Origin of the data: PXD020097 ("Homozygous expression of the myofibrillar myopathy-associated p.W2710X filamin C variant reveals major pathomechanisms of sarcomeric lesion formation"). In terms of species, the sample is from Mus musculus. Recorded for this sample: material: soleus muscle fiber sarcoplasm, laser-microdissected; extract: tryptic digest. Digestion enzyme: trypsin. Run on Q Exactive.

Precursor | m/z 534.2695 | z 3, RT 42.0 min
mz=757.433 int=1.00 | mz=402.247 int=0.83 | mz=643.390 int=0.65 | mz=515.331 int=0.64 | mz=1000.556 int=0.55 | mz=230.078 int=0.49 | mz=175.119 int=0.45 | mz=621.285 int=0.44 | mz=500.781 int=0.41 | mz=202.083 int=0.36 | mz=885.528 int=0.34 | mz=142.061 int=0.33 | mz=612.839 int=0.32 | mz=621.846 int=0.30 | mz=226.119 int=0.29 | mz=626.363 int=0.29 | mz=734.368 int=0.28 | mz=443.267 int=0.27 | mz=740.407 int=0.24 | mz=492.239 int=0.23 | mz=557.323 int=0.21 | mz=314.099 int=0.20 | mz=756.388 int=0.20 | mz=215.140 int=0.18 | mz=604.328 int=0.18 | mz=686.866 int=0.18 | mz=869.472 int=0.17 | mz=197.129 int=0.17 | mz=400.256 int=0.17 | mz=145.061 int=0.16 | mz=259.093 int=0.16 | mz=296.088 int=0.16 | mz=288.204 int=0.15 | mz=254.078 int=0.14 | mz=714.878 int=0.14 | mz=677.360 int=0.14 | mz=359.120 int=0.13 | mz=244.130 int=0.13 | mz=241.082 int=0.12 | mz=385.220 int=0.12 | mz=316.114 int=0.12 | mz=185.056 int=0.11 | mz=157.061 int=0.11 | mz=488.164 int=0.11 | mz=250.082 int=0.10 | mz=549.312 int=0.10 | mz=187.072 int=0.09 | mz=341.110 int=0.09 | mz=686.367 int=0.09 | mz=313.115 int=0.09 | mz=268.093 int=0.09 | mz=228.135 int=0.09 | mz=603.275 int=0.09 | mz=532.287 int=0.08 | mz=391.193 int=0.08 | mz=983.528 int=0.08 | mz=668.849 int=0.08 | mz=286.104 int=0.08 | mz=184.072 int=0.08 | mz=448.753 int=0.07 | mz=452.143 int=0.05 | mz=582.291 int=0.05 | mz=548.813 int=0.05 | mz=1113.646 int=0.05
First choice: [+57.0215]-DGEEIDKNQINIR, strong, 85%
Calculated mass: 1599.7853 Da; Bond coverage: 12 of 12; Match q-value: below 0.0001; Protein match: Myosin-binding protein C, slow-type (Mybpc1, A0A571BEN1); Residues: 845-857; Measured neutral mass: 1599.787 Da; Residues whose order the peaks leave open: none
Identified fragments:
| m/z | ion |
|---|---|
| 757.433 | y6 |
| 402.247 | y3 |
| 643.390 | y5 |
| 515.331 | y4 |
| 1000.556 | y8 |
| 230.078 | b2 |
| 175.119 | y1 |
| 500.781 | y8^2 |
| 202.083 | a2 |
| 885.528 | y7 |
| 612.839 | y10-H2O^2 |
| 621.846 | y10^2 |
| 626.363 | y5-NH3 |
| 443.267 | y7^2 |
| 740.407 | y6-NH3 |
| 557.323 | y9^2 |
| 145.061 | a1 |
| 259.093 | int EE |
| 288.204 | y2 |
| 714.878 | y12^2 |
| 677.360 | y11-H2O^2 |
| 359.120 | b3 |
| 244.130 | int DK |
| 241.082 | int EE-H2O |
| 385.220 | y3-NH3 |
| 316.114 | int GEE |
| 488.164 | b4 |
| 187.072 | int GE |
| 341.110 | b3-H2O |
| 686.367 | y11^2 |
| 228.135 | int IN |
| 983.528 | y8-NH3 |
| 548.813 | y9-NH3^2 |
| 1113.646 | y9 |